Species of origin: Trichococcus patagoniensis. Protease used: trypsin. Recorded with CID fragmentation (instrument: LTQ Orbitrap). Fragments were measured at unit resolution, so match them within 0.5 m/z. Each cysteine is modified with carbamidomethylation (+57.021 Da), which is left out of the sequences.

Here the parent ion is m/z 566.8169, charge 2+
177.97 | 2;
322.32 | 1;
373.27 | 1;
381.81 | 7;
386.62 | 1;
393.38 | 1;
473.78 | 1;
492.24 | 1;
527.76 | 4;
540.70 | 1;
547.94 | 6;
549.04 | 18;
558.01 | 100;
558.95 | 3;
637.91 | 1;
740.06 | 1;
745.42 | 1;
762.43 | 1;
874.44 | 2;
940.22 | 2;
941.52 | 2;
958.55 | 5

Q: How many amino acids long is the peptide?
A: Peptide length = 9 residues.

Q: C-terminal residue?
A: Arginine, written R.

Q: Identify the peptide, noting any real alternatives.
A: QLENRVAFR (99%)

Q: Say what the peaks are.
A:
381.81 → y6²⁺
958.55 → b8
941.52 → b8-NH3
558.01 → parent-H2O²⁺